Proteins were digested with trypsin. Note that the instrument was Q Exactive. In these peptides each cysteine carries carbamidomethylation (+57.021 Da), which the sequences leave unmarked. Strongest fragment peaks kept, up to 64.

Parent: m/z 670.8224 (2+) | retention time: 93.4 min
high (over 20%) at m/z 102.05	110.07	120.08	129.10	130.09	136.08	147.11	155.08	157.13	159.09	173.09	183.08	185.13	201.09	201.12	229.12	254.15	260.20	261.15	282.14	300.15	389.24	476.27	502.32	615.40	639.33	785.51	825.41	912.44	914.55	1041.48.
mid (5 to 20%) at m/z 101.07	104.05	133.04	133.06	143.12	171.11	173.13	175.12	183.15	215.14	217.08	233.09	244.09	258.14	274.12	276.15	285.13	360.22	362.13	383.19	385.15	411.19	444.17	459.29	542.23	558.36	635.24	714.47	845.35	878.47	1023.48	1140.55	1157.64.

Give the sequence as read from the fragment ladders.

Precursor neutral mass is 1339.630 Da (m/z 670.8224, charge state 2+).

y ions in order from the C-terminus, measured from water plus a proton (19.018):
y1 147.11: +128.09 = K
y2 260.20: +113.09 = L/I
y3 389.24: +129.04 = E
y4 476.27: +87.03 = S
y5 639.33: +163.06 = Y
y6 825.41: +186.08 = W
y7 912.44: +87.03 = S
y8 1041.48: +129.04 = E
y9 1140.55: +99.07 = V
Between the last y ion and the whole peptide (MH+): 200.09 = a gap (could be A + E, in either order)

The b ladder begins at 1.007 (a proton) and is read from the N-terminus:
b2 201.09: +200.08 = a gap (could be A + E, in either order)
b3 300.15: +99.06 = V

Together the steps give (200.08 Da)VESWYSELK, with each open stretch written as its mass. Any L could be I.

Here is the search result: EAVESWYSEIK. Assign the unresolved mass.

- EA: calculated 200.080, observed 200.08
Its calculated mass is 1339.630 Da, and the precursor gives 1339.630.

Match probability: 0.99
Peak assignments: {"a1": 102.05, "y1-H2O": 129.10, "y1-NH3": 130.09, "Imm-Y": 136.08, "internal AV-CO": 143.12, "y1": 147.11, "Imm-W": 159.09, "internal AV": 171.11, "a2": 173.09, "b2-H2O": 183.08, "b2": 201.09, "internal VE-CO": 201.12, "internal ES": 217.08, "internal VE": 229.12, "y2": 260.20, "internal SW": 274.12, "b3-H2O": 282.14, "b3": 300.15, "y3": 389.24, "b4-H2O": 411.19, "y4": 476.27, "y5": 639.33, "y6": 825.41, "y7": 912.44, "y8-H2O": 1023.48, "y8": 1041.48, "y9": 1140.55}
Another precursor seems to contribute: LADQEAVIILEK, charge 2, m/z 671.38; its peaks: b2 185.13, y2 276.15, y4 502.32, y5 615.40, y6 714.47, y7 785.51, y8 914.55, y10 1157.64